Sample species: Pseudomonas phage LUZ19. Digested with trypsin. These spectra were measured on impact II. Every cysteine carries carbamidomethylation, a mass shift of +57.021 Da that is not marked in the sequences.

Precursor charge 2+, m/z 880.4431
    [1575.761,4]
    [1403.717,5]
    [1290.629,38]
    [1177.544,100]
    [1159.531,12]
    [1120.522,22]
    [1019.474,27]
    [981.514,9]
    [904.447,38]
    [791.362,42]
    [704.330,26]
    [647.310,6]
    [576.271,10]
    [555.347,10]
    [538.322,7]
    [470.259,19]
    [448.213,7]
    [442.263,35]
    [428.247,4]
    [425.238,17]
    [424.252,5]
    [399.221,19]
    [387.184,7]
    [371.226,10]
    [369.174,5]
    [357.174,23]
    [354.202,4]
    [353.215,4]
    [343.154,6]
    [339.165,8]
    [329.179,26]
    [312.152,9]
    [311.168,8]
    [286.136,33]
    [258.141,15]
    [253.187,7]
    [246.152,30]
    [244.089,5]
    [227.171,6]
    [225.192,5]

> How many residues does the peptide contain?
18 amino acid residues.

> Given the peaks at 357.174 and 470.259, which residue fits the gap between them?
Delta = 113.085; match: leucine or isoleucine (L/I) (residue mass 113.084).

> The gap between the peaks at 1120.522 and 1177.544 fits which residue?
The spacing of 57.022 matches glycine (G), whose residue mass is 57.021.

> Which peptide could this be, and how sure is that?
LADGLLGTDLSGAQSDAR (99%)

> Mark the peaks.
[(1177.544, "y12"), (791.362, "y8"), (1290.629, "y13"), (904.447, "y9"), (442.263, "a5"), (1019.474, "y10"), (329.179, "a4"), (704.330, "y7"), (357.174, "b4"), (1120.522, "y11"), (399.221, "internal-DGLL"), (470.259, "b5"), (1159.531, "y12-H2O"), (576.271, "y5"), (339.165, "b4-H2O"), (448.213, "y4"), (387.184, "internal-LGTD"), (647.310, "y6"), (1403.717, "y14"), (1575.761, "y16")]

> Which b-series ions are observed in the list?
b4 and b5.